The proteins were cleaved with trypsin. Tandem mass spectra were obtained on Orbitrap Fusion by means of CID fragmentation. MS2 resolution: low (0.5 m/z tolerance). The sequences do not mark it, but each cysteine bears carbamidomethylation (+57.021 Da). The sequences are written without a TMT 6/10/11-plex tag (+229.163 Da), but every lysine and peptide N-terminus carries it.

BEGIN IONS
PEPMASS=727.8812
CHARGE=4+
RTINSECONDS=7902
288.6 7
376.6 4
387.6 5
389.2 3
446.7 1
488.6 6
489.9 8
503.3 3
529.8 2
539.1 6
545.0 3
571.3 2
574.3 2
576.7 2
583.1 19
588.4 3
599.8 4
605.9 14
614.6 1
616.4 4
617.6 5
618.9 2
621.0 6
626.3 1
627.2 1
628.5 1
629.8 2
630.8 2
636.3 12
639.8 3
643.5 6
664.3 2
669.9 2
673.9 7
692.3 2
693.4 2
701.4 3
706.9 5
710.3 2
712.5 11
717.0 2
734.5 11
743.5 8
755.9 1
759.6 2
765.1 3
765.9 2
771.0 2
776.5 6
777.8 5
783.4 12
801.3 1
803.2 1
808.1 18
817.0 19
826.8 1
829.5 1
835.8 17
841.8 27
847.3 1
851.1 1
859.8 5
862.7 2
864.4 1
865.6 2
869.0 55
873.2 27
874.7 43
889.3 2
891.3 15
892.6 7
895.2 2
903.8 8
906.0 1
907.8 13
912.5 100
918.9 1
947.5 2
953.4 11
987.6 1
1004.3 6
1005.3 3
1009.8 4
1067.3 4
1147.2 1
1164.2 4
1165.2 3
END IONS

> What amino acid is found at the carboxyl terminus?
It is arginine (R).

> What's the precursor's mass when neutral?
2907.496 Da, calculated as (m/z − 1.00728) × 4.

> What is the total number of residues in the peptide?
It contains 23 residues.

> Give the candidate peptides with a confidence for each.
THPVHPELVSGTFLCLDCQTVIR
Match confidence: confident

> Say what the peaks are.
912.5 is b22+++; 874.7 is b21+++; 873.2 is b14++; 841.8 is b20+++; 583.1 is y9++; 891.3 is y7; 783.4 is b5-H2O or y13-NH3++; 953.4 is b15++; 776.5 is y6; 488.6 is y4; 1067.3 is b17++; 616.4 is y5

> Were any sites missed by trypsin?
Zero.

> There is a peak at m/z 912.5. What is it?
m/z 912.5 = b22+++; the first 22 residues (THPVHPELVSGTFLCLDCQTVI), charge 3+.

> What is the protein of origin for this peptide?
DNA replication licensing factor MCM6 (MCM6, Q14566), residues 144 to 166.

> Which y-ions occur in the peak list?
y4, y5, y6, y7 and y9.